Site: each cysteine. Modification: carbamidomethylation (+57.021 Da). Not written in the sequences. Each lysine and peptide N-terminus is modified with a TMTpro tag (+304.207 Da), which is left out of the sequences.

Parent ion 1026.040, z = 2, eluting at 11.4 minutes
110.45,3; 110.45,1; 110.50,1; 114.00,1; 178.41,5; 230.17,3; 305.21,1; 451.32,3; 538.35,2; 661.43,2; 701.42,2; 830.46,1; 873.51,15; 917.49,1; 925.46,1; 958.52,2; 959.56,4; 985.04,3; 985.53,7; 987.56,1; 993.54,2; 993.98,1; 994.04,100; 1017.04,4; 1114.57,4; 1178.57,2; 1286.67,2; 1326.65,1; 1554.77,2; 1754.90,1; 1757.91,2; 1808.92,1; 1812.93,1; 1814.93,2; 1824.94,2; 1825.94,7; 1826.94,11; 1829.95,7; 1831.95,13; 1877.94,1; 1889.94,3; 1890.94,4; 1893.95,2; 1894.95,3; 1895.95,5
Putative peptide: SIRPDNM(ox)SEYSK
Match confidence: good, 90%
Alternative assignments: none in contention
Modifications: oxidation on M7
Elemental formula: C75[13C]14H145N19[15N]4O29S
Calculated monoisotopic mass: 2050.0650 Da
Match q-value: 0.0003
Observed mass: 2050.065 Da
Stretches of unproven order: S1-R3, P4-D5
Matched peaks:
110.45,3 "unassigned"; 110.45,1 "unassigned"; 110.50,1 "unassigned"; 114.00,1 "unassigned"; 178.41,5 "unassigned"; 230.17,3 "unassigned"; 305.21,1 "whole tag"; 451.32,3 "y1"; 538.35,2 "y2"; 661.43,2 "b3"; 701.42,2 "y3"; 830.46,1 "y4"; 873.51,15 "b5"; 917.49,1 "y5"; 925.46,1 "unassigned"; 958.52,2 "unassigned"; 959.56,4 "a6"; 985.04,3 "unassigned"; 985.53,7 "unassigned"; 987.56,1 "b6"; 993.54,2 "unassigned"; 993.98,1 "unassigned"; 994.04,100 "precursor-CH4SO^2"; 1017.04,4 "precursor-H2O^2"; 1114.57,4 "y7-CH4SO"; 1178.57,2 "y7"; 1286.67,2 "b9-CH4SO"; 1326.65,1 "y9-CH4SO"; 1554.77,2 "unassigned"; 1754.90,1 "unassigned"; 1757.91,2 "unassigned"; 1808.92,1 "unassigned"; 1812.93,1 "unassigned"; 1814.93,2 "unassigned"; 1824.94,2 "unassigned"; 1825.94,7 "unassigned"; 1826.94,11 "unassigned"; 1829.95,7 "unassigned"; 1831.95,13 "unassigned"; 1877.94,1 "unassigned"; 1889.94,3 "unassigned"; 1890.94,4 "unassigned"; 1893.95,2 "unassigned"; 1894.95,3 "unassigned"; 1895.95,5 "unassigned"

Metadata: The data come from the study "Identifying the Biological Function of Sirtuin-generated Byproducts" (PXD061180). Species of origin: Homo sapiens. Recorded for this sample: strain: HCT116; material: cell lysate; extract: soluble fraction after 48-58 °C heat gradient; multiplexed treatments: water control, O-acetyl-ADP-ribose, ADP-ribose, nicotinamide, NAD, AMP (1 mM each). The digest was prepared with trypsin. Precursors were fragmented using HCD; instrument: Orbitrap Fusion Lumos.